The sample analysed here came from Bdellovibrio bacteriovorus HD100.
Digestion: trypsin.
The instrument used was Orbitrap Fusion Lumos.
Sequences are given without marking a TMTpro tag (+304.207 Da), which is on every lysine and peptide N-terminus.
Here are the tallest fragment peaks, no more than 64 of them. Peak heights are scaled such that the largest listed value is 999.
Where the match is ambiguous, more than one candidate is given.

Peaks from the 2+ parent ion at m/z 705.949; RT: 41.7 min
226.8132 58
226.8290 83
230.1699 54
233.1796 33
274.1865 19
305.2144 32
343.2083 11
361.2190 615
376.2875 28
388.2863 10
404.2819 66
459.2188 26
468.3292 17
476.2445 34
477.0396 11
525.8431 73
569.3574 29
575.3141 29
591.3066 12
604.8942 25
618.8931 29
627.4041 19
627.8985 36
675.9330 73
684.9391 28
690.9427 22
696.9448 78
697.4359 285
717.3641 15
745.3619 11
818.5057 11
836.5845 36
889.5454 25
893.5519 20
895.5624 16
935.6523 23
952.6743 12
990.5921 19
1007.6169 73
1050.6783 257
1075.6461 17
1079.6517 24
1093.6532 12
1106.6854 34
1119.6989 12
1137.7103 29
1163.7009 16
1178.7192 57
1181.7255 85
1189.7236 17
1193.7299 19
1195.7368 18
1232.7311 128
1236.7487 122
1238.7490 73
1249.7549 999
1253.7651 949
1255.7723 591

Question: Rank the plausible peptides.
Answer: VKVDSVR
Posterior probability: 99%

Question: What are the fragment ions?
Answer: 361.2190 = y3 | 697.4359 = precursor-NH3²⁺ | 1050.6783 = b4 | 696.9448 = precursor-H2O²⁺ | 1007.6169 = y6 | 525.8431 = b4²⁺ | 404.2819 = b1 | 836.5845 = b2 | 476.2445 = y4 | 305.2144 = whole tag | 618.8931 = b6²⁺ | 575.3141 = y5 | 1137.7103 = b5 | 569.3574 = b5²⁺ | 376.2875 = a1 | 459.2188 = y4-NH3 | 935.6523 = b3 | 274.1865 = y2 | 990.5921 = y6-NH3 | 1119.6989 = b5-H2O | 343.2083 = y3-H2O

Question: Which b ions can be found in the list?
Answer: b1, b2, b3, b4, b5 and b6.

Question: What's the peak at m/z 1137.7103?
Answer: At m/z 1137.7103 the ion is b5, which denotes the first 5 residues (VKVDS), charge 1+.